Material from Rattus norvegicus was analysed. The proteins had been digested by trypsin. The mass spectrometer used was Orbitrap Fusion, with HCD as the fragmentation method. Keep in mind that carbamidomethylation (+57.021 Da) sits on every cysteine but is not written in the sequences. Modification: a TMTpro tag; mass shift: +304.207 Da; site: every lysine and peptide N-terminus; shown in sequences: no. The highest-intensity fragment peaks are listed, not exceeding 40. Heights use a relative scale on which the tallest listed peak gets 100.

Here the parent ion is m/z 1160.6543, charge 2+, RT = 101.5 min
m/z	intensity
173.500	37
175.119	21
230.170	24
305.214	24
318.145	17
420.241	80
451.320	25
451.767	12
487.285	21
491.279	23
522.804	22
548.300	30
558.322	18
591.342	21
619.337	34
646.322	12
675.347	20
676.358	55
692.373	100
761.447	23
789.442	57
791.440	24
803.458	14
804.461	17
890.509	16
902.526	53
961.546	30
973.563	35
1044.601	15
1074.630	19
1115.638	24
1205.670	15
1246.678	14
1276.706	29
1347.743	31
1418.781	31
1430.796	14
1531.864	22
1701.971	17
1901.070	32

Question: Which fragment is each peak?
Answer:
- y1 +R, 175.119
- y6, 692.373
- y7 +V, 791.440
- y8 +V, 890.509
- y9 +A, 961.546
- y10 +I, 1074.630
- y11 +M, 1205.670
- y12 +A, 1276.706
- y13 +A, 1347.743
- y14 +A, 1418.781
- y15 +L, 1531.864
- y17 +GL, 1701.971
- y20 +AGA, 1901.070
- b1 +D, 420.241
- b2 +A, 491.279
- b3 +G, 548.300
- b4 +A, 619.337
- b5 +G, 676.358
- b6 +L, 789.442
- b7 +L, 902.526
- b8 +A, 973.563
- b9 +A, 1044.601
- b10 +A, 1115.638
- b11 +M, 1246.678
- b13 +IA, 1430.796
- y6-NH3, 675.347
- a4, 591.342
- a6, 761.447
- PGY internal, 318.145
- cleaved tag, 305.214

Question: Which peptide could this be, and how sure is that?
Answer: DAGAGLLAAAMIAVVPGYISR 0.99

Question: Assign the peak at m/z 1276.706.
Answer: The signal at m/z 1276.706 corresponds to y12, namely the last 12 residues (AMIAVVPGYISR), charge 1+.